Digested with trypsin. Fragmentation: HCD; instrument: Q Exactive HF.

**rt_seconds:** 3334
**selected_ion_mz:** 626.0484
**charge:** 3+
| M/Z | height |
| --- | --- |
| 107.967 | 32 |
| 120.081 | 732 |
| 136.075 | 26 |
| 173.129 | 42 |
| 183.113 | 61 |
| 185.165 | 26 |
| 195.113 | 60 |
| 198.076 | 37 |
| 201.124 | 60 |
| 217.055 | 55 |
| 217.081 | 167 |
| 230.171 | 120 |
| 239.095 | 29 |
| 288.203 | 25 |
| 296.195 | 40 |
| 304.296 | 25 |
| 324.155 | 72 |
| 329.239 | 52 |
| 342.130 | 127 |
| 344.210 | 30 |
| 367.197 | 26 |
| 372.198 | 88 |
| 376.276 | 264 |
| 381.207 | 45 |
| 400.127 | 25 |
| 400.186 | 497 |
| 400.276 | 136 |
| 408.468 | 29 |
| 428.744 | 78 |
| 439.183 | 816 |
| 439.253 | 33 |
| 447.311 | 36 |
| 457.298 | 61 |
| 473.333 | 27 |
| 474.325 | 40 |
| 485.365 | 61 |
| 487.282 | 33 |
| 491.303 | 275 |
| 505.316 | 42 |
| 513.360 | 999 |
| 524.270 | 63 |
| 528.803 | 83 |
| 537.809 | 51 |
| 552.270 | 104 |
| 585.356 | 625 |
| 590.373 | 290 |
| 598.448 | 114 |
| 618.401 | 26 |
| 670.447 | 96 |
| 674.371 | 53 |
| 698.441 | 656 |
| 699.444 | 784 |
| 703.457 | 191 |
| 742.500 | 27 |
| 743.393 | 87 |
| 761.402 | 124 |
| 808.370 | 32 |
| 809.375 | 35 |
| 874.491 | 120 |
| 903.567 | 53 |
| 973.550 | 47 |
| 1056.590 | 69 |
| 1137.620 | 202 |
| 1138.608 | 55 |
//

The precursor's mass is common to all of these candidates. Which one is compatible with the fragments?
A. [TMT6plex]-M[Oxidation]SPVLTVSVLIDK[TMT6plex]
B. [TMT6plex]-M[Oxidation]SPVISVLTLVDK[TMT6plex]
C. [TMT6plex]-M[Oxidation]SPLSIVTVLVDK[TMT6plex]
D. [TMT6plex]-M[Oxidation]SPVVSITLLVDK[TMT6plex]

Answer: C
Ion matches (b and y): 5 for A, 4 for B, 9 for C and 4 for D.

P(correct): 99%
Labelled peaks:
| m/z | ion |
|---|---|
| 230.171 | cleaved tag |
| 376.276 | y1 |
| 491.303 | y2 |
| 590.373 | y3 |
| 674.371 | b4 |
| 698.441 | y11-NH3++ |
| 703.457 | y4 |
| 743.393 | b5-H2O |
| 761.402 | b5 |
| 874.491 | b6 |
| 903.567 | y6 |
| 973.550 | b7 |
| 1056.590 | b8-H2O |